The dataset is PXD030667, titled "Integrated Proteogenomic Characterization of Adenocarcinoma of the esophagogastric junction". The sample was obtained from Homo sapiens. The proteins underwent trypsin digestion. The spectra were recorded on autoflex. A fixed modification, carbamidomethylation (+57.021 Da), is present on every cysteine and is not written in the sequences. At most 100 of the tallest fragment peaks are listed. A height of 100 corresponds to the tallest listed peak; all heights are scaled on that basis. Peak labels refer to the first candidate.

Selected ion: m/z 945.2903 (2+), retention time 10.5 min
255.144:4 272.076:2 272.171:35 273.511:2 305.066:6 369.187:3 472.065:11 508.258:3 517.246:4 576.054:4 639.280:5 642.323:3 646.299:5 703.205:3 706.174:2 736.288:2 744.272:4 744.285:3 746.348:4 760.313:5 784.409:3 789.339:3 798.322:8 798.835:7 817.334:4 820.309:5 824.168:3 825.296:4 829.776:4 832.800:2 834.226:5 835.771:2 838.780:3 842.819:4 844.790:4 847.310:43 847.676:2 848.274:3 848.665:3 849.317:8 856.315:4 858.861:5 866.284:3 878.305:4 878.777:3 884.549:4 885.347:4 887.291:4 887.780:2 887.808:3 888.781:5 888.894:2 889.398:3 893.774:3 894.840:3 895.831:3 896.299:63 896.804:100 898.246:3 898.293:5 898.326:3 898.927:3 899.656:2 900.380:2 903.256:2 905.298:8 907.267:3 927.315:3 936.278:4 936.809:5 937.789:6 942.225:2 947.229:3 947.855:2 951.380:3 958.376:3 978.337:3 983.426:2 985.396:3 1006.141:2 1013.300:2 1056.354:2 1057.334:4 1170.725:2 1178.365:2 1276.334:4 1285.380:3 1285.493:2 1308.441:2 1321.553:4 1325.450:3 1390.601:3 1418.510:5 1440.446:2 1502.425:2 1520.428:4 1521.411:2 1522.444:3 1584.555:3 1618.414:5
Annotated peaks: 272.17 y2+, 760.31 y6+, 1056.35 y8+, 1418.51 y11+, 305.07 b2+, 472.07 b3+, 706.17 b5+, 834.23 b6+, 1618.41 b12+, 255.14 y2-NH3+, 369.19 y3-H2O+, 958.38 y8-H3PO4+, 744.27 y12-H3PO4++, 903.26 b7-H3PO4+, 703.21 b11-H3PO4++, 1520.43 b12-H3PO4+, 896.30 p-H3PO4++, 936.28 p-H2O++, 896.80 p-H3PO4++ isotope
Match: HS[Phospho]S[Phospho]PHQS[Phospho]EDEEDPR
Chance of being right: 0.95
Molecular formula: C65H99N22O38P3
Taxon: Homo sapiens
Neutral mass: 1888.566 Da
Order not fixed by the main ion series: H1-S2, P4-H5, S7-E8, D9-D12, P13-R14